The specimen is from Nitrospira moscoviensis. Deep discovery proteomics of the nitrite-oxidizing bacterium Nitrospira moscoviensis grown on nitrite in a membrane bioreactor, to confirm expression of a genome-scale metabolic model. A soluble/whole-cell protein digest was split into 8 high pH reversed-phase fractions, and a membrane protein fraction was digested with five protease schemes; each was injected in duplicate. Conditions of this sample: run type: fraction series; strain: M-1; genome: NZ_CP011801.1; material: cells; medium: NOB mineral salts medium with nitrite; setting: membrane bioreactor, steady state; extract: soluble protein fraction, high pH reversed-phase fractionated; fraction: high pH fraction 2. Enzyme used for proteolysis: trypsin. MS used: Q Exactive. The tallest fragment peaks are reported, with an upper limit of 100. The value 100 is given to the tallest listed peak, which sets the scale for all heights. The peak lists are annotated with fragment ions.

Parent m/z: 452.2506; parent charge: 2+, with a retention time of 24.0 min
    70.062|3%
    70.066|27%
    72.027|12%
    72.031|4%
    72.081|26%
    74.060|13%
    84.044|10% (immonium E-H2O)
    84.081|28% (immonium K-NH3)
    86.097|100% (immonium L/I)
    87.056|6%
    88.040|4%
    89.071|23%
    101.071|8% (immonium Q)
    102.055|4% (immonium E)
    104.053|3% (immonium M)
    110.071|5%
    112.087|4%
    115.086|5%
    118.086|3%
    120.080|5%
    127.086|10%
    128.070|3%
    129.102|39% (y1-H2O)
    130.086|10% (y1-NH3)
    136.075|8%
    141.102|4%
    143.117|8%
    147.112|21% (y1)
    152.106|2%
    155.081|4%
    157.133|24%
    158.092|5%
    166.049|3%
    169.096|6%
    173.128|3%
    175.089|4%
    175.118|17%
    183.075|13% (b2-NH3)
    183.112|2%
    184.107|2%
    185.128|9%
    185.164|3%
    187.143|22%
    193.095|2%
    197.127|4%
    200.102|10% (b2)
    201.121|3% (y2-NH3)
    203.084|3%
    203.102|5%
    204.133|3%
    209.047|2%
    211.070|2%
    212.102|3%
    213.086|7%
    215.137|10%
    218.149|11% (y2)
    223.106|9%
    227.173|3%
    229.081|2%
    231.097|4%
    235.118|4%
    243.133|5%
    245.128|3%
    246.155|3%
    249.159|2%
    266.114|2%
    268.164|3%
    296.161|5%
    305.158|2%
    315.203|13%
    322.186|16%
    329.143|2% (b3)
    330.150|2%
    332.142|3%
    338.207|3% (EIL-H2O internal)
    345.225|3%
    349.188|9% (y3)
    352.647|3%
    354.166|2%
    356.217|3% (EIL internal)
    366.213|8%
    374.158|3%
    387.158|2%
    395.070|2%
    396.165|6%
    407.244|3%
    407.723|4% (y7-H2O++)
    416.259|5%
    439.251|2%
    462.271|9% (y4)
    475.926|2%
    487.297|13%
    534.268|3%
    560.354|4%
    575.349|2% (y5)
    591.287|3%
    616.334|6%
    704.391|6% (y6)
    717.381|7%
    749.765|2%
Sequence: AQEILMAK
Probability correct: 99%
Alternatives: none
Modifications: none; Calculated monoisotopic mass: 902.4895 Da; Precursor error: -3.2 ppm; Backbone bonds with an ion: 6 of 7; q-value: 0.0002